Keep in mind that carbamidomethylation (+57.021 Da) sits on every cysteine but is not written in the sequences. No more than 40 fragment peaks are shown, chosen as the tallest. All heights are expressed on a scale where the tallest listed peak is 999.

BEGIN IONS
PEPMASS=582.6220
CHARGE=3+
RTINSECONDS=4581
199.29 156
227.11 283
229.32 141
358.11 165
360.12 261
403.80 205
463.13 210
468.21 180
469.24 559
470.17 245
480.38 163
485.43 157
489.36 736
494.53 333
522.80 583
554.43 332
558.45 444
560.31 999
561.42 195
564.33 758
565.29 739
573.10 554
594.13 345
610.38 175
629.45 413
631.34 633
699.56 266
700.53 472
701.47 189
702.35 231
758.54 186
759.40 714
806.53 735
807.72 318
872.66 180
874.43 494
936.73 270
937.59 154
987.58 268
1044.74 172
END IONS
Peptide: MVADSLEQIGAAAEQGR
Assignment confidence: 99%
PTMs: none | Formula: C71H120N22O27S | Matched intensity: 48% | Cleavages seen: 8 of 16 | Protein match: Uncharacterized protein (MXAN_0572, Q1DET2) | Residues: 160-176 | Protein's organism: Myxococcus xanthus | Cleavage: one end was not made by the enzyme | Order not shown by the fragments: M1-V2, A3-Q8, Q15-R17
Fragment assignments: 360.12 is y3 | 485.43 is b9-H2O++ | 489.36 is y4 | 494.53 is b9++ | 522.80 is b10++ | 558.45 is b11++ | 560.31 is y5 | 561.42 is y5 M+1 | 594.13 is b12++ | 629.45 is b13++ | 631.34 is y6 | 702.35 is y7 | 758.54 is y15++ | 759.40 is y8 | 874.43 is b8 | 987.58 is b9

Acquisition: Sample species: Myxococcus xanthus DK 1622. The sample: strain: DK1622; material: colony cells from interaction zone; medium: CTT agar (1.5%); pairing: wild type with wild type (non-boundary); genotype: wild type. Digestion enzyme: trypsin. The measurements used LTQ Orbitrap Velos as the mass spectrometer and CID for fragmentation. The fragment scans are low resolution (about ±0.5 m/z).